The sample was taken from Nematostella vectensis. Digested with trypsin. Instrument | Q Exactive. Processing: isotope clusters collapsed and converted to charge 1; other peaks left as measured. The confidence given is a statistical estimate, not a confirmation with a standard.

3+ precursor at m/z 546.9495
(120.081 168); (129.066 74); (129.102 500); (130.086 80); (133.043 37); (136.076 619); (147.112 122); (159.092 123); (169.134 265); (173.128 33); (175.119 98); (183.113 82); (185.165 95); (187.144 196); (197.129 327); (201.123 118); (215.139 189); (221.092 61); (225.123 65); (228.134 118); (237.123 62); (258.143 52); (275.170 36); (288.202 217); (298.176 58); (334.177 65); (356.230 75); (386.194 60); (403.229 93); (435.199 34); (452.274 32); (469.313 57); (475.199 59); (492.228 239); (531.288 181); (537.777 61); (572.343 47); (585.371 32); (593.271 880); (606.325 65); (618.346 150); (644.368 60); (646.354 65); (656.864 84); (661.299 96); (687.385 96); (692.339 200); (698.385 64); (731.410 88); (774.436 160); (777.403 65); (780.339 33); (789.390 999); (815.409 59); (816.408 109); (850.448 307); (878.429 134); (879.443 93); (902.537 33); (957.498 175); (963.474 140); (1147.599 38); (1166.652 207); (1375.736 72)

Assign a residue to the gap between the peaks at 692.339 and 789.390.
Between the peaks lies a gap of 97.051, matching proline (P), for which the residue mass is 97.053.

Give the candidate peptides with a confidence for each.
1. MKLNISYPVTGC(+57.02)QK, near certain, 99%

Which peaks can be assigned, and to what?
- 147.112: y1+
- 275.170: y2+
- 435.199: y3+
- 492.228: y4+
- 593.271: y5+
- 692.339: y6+
- 789.390: y7+
- 687.385: b6+
- 850.448: b7+
- 129.102: y1-H2O+
- 130.086: y1-NH3+
- 258.143: y2-NH3+
- 475.199: y4-NH3+
- 386.194: y7-H2O++
- 169.134: internal PV-CO
- 173.128: internal IS-CO
- 183.113: internal IS-H2O
- 197.129: internal PV
- 201.123: internal IS
- 228.134: internal LN
- 298.176: internal PVT
- 356.230: internal KLN
- 469.313: internal KLNI
- 133.043: C(cam) immonium
- 136.076: Y immonium

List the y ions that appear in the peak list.
y1, y2, y3, y4, y5, y6 and y7.

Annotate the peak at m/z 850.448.
Assignment for m/z 850.448: b7+, i.e. the first 7 residues (MKLNISY), charge 1+.